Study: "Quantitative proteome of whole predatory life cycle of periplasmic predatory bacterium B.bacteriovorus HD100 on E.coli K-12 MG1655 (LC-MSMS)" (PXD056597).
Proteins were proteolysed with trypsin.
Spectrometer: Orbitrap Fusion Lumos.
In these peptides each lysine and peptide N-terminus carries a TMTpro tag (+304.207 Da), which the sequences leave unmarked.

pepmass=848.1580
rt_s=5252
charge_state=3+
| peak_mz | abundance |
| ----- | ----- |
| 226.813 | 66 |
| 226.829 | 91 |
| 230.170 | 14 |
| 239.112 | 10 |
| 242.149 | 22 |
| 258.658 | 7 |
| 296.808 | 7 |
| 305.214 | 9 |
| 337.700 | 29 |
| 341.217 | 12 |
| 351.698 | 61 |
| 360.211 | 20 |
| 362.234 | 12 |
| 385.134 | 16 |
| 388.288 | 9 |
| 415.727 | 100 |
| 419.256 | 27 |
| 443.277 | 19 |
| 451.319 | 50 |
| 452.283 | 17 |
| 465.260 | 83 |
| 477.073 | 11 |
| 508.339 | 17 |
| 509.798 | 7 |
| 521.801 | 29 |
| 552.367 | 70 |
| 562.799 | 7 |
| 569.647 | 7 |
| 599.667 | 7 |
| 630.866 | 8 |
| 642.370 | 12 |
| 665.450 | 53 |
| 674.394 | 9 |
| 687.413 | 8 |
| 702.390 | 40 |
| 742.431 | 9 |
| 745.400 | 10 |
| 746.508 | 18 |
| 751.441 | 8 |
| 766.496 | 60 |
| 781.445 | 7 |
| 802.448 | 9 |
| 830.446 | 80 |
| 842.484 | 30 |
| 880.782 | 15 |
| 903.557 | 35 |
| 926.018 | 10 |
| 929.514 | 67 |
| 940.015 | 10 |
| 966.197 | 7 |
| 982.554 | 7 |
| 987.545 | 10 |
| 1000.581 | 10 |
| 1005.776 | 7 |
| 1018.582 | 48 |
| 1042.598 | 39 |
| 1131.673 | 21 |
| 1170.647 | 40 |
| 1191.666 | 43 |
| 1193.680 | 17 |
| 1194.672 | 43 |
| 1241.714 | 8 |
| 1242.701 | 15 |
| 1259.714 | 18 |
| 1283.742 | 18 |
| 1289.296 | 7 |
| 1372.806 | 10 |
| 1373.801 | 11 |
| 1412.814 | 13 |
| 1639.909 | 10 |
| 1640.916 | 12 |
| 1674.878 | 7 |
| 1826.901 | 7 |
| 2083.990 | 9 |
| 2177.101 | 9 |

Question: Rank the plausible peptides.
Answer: GGPWQVLQIQIDHTITK
Reliability: very strong

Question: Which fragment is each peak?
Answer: 451.319: y1, 552.367: y2, 665.450: y3, 766.496: y4, 903.557: y5, 452.283: y5^2+, 1018.582: y6, 509.798: y6^2+, 1131.673: y7, 1259.714: y8, 1372.806: y9, 362.234: b1, 419.256: b2, 702.390: b4, 830.446: b5, 929.514: b6, 1042.598: b7, 1170.647: b8, 1283.742: b9, 1639.909: b12, 443.277: y5-H2O^2+, 1000.581: y6-H2O, 1241.714: y8-H2O, 1242.701: y8-NH3, 987.545: b15-NH3^2+, 674.394: a4, 802.448: a5, 842.484: p-NH3^3+, 239.112: internal HT, 242.149: internal LQ, 341.217: internal QVL, 305.214: cleaved tag, 1373.801: y9 13C, 1640.916: b12 13C

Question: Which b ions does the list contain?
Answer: b1, b2, b4, b5, b6, b7, b8, b9 and b12.

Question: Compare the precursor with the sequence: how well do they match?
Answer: m/z (calc) = 848.1594; error = -1.7 ppm.

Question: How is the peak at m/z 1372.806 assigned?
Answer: What appears at m/z 1372.806 is y9, namely the last 9 residues (IQIDHTITK), charge 1+.